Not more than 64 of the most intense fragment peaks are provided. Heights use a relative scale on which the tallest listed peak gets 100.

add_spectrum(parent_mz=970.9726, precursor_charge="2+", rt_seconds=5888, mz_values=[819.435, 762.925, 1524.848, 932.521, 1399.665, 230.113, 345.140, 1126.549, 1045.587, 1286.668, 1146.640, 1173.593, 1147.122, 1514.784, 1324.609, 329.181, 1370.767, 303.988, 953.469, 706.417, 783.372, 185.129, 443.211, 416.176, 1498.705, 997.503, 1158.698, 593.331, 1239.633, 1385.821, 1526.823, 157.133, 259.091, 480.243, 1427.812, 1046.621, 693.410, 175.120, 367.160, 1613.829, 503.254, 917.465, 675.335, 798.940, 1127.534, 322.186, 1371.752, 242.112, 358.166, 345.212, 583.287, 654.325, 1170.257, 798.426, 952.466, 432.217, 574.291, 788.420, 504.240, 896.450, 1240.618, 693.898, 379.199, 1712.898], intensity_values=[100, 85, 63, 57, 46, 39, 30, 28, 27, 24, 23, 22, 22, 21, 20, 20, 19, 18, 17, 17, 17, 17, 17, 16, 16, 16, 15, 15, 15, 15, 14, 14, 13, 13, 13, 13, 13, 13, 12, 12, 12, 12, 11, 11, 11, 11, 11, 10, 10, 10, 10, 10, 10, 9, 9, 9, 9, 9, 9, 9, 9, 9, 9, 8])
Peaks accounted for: y(3) at 379.199; y(5) at 583.287; y(6) at 654.325; y(7) at 783.372; y(8) at 896.450; y(9) at 997.503; y(10) at 1126.549; y(11) at 1239.633; y(12) at 1399.665; y(13) at 1498.705; b(2) at 185.129; b(4) at 443.211; a(2) at 157.133
Candidate sequences: {"ALEEVC[+57.0215]IETIEAGFMTK": "99%"}
Intensity explained: 18%
From protein: Isocitrate dehydrogenase [NADP] cytoplasmic (IDH1, Q9XSG3)
Location: 358-374
Species: Bos taurus
Observed mass: 1939.931 Da

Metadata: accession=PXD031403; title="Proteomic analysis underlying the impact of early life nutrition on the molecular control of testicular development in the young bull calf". The material is from Bos taurus. Conditions of this sample: material: testes parenchyma. Digested with trypsin. Fragmentation: HCD; instrument: Q Exactive.